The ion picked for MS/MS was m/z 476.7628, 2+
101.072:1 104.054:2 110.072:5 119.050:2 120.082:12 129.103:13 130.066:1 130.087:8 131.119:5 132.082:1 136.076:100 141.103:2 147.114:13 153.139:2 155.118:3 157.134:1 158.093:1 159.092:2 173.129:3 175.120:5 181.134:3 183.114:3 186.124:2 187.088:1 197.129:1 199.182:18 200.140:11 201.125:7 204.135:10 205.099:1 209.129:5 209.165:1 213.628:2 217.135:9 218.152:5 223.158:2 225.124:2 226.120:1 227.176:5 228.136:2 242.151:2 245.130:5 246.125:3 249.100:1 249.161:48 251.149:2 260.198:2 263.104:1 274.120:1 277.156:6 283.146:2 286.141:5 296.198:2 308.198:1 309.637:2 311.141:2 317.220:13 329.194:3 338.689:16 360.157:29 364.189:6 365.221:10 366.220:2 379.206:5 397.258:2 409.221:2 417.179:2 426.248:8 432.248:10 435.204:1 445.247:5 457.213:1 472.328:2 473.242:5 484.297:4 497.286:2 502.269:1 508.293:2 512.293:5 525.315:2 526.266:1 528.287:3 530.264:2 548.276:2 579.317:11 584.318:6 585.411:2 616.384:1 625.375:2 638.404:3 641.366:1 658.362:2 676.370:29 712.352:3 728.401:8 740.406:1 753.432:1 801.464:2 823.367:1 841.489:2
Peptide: YLPFDLGK
Assignment confidence: very strong
Lower-ranked matches: nothing close
Theoretical neutral mass: 951.5066 Da | Intensity explained: 60% | Cleavages seen: 6 of 7 | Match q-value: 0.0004 | Taxon: Candida albicans | Precursor neutral mass: 951.511 Da | Residues the ladder does not order: Y1-L2
Assignments: 120.08 (Imm-F), 129.10 (y1-H2O), 130.09 (y1-NH3), 136.08 (Imm-Y), 147.11 (y1), 186.12 (y2-H2O), 204.14 (y2), 217.14 (int PF-CO), 245.13 (int PF), 249.16 (a2), 263.10 (int FD), 277.16 (b2), 286.14 (int DLG), 317.22 (y3), 338.69 (y6++), 360.16 (int PFD), 432.25 (y4), 473.24 (int LPFD), 530.26 (int PFDLG), 579.32 (y5), 658.36 (y6-H2O), 676.37 (y6)

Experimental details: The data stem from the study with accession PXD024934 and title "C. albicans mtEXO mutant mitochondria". This sample is of Candida albicans origin. Conditions of this sample: material: isolated mitochondria; extract: FASP trypsin digest. Cleaved with trypsin. Fragmentation was carried out by HCD, with LTQ Orbitrap Elite as the instrument.